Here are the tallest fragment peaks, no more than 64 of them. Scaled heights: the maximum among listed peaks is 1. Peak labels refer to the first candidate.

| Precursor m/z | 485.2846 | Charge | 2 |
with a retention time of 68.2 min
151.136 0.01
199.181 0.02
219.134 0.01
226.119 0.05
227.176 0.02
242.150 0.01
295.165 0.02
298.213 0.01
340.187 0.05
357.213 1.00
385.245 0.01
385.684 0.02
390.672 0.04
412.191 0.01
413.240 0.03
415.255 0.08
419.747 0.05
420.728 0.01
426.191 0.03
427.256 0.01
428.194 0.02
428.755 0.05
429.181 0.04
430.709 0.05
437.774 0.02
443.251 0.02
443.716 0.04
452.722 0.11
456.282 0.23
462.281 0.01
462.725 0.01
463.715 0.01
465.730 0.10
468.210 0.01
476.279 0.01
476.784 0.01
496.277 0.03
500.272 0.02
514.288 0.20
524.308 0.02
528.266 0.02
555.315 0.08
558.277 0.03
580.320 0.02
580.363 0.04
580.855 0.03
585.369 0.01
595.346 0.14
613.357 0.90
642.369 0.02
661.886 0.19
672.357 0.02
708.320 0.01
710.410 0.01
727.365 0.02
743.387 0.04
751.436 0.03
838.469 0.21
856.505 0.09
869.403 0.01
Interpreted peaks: y3 357.213; y4 456.282; y6 672.357; y7 743.387; b2 227.176; b3 298.213; b4 385.245; b5 514.288; b6 613.357; b7 710.410; b8 838.469; y2-H2O 242.150; y3-NH3 340.187; b5-H2O 496.277; b6-H2O 595.346; a2 199.181; p-H2O²⁺ 476.279; int. PQ 226.119; p-H2O²⁺ isotope 476.784
ID: LLASEVPQL
Probability correct: 0.99
Not ruled out: none found
Mods: none
Precursor mass error: +0.4 ppm
Bonds covered: 7 of 8
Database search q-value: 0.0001
Protein's organism: Homo sapiens
Neutral mass: 968.555 Da

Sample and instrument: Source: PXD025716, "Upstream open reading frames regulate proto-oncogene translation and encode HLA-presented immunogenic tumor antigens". In terms of species, the sample is from Homo sapiens. The sample: material: CD34-enriched hematopoietic progenitor cells from mobilized blood; clinical group: benign (no hematological malignancy); extract: HLA class I peptides (W6/32 immunoaffinity); method: nano-LC-MS/MS, Orbitrap Fusion Lumos, CID, positive. These are peptides measured without any protease digest. MS2 fragmentation method: CID.